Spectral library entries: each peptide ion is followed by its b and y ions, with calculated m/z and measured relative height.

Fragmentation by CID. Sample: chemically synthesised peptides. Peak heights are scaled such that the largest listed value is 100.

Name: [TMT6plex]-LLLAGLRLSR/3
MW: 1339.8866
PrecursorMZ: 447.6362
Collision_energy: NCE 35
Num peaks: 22
131.579 4 y2++
175.119 17 y1
188.121 2 y3++
262.151 13 y2
266.172 2 y4++
322.714 6 y5++
343.254 49 b1
351.224 6 y6++
375.235 39 y3
386.743 6 y7++
456.338 67 b2
483.837 42 b7++
499.827 30 y9++
531.336 2 y4
540.379 11 b8++
569.422 100 b3
583.895 48 b9++
640.460 26 b4
697.481 36 b5
701.442 2 y6
772.479 2 y7
810.565 5 b6

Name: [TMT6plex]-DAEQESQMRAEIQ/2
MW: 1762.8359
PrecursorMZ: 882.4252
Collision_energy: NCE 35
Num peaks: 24
345.197 14 b1
416.234 5 b2
545.277 15 b3
546.261 3 y9++
616.341 4 y5
652.809 16 b9++
673.335 10 b4
674.812 5 y11++
688.327 8 b10++
747.382 4 y6
752.849 100 b11++
802.378 22 b5
809.391 57 b12++
889.410 3 b6
962.472 21 y8
1017.469 10 b7
1091.515 6 y9
1148.509 6 b8
1219.574 12 y10
1304.610 1 b9
1348.616 5 y11
1419.653 18 y12
1504.690 3 b11
1617.774 2 b12

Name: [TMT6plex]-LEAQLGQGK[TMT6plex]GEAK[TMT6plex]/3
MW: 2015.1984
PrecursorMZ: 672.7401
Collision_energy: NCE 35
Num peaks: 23
343.254 31 b1
376.276 46 y1
447.313 69 y2
472.297 62 b2
495.821 23 y5++
524.332 54 y6++
543.334 38 b3
576.355 12 y3
616.872 81 y8++
633.377 73 y4
692.422 62 b9++
720.932 19 b10++
737.443 35 y10++
772.962 81 y11++
784.477 42 b5
785.454 81 b11++
820.972 38 b12++
837.483 100 y12++
841.498 12 b6
969.557 27 b7
1026.578 8 b8
1047.656 8 y6
1232.736 8 y8

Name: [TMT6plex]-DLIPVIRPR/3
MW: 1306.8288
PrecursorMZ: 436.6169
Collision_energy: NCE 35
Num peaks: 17
175.119 8 y1
271.182 6 y4++
272.172 17 y2
345.197 23 b1
369.243 100 y6++
425.785 6 y7++
428.273 4 y3
458.281 65 b2
482.327 23 y8++
518.839 13 b7++
541.357 18 y4
567.366 8 b8++
571.365 91 b3
640.425 6 y5
668.418 1 b4
737.478 27 y6
767.486 7 b5

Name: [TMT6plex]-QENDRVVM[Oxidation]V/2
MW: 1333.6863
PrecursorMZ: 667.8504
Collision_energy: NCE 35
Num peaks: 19
265.122 5 y2
358.229 13 b1
364.190 3 y3
424.718 1 y7++
436.725 23 b5++
463.258 8 y4
486.259 15 b6++
487.271 22 b2
535.793 31 b7++
601.314 16 b3
609.311 49 b8++
619.360 85 y5
716.341 100 b4
734.387 4 y6
848.429 13 y7
872.442 3 b5
971.511 2 b6
977.472 11 y8
1070.579 7 b7

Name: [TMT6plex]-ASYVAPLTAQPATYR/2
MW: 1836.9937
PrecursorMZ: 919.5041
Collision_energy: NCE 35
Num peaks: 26
301.207 9 b1
338.182 1 y2
388.239 19 b2
439.230 1 y3
510.267 1 y4
551.303 50 b3
607.320 18 y5
650.371 76 b4
721.408 87 b5
735.378 6 y6
806.416 9 y7
818.461 4 b6
907.463 6 y8
931.545 6 b7
1020.547 4 y9
1032.593 7 b8
1103.630 6 b9
1117.600 100 y10
1188.637 68 y11
1231.688 23 b10
1287.706 26 y12
1399.778 2 b12
1450.769 11 y13
1500.826 1 b13
1537.801 16 y14
1663.889 3 b14

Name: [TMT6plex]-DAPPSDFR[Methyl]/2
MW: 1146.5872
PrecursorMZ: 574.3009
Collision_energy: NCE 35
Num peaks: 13
189.135 6 y1
336.203 86 y2
345.197 15 b1
366.687 7 y6++
416.234 15 b2
451.230 2 y3
513.287 2 b3
635.315 3 y5
697.372 1 b5
732.367 14 y6
803.405 14 y7
812.399 100 b6
959.467 9 b7

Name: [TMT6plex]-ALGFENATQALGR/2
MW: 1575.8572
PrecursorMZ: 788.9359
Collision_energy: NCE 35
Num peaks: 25
232.140 2 y2
301.207 48 b1
345.224 7 y3
414.291 50 b2
415.728 5 y8++
416.262 16 y4
471.313 35 b3
544.320 11 y5
618.381 40 b4
638.836 5 y12++
645.368 16 y6
716.405 27 y7
747.424 54 b5
830.448 61 y8
861.467 31 b6
932.504 32 b7
959.490 47 y9
1033.552 21 b8
1106.559 20 y10
1161.610 15 b9
1163.580 100 y11
1232.647 24 b10
1276.664 65 y12
1345.731 10 b11
1402.753 16 b12